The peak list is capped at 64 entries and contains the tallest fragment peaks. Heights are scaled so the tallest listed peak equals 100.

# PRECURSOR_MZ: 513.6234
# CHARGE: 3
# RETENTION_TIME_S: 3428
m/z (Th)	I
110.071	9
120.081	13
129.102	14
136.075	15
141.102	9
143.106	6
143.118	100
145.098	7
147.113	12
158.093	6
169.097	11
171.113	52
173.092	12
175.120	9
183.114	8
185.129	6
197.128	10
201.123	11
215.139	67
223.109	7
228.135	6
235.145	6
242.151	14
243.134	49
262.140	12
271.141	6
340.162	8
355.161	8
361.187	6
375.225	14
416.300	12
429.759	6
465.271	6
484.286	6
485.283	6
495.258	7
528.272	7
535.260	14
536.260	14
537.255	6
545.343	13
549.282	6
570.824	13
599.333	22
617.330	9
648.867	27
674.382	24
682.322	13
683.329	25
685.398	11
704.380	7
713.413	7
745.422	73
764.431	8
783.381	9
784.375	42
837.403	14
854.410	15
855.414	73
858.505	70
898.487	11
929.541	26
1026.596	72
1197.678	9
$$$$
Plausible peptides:
1. LEVGNPALAEELRK (0.99)
Molecular formula: C67H115N19O22
Precursor error: +1.3 ppm
Backbone bonds with an ion: 11 of 13
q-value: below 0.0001
Protein match: Utp14 (TGME49_205500, S8GN30)
Neutral mass: 1537.848 Da
Peak assignments:
mz,ion
129.102,y1-H2O
141.102,internal-PA-CO
147.113,y1
169.097,internal-PA
185.129,internal-AL
215.139,a2
243.134,b2
271.141,internal-VGN
340.162,internal-GNPA
416.300,y3
429.759,y7 2+
465.271,y8 2+
495.258,b5-H2O
545.343,y4
570.824,y10 2+
599.333,y11 2+
648.867,y12 2+
674.382,y5
704.380,y13-H2O 2+
745.422,y6
858.505,y7
929.541,y8
1026.596,y9

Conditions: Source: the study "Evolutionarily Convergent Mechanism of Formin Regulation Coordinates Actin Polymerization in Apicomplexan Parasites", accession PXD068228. Sample source (organism): Toxoplasma gondii ME49. Peptides were generated by digestion with trypsin. These spectra were measured on Orbitrap Eclipse.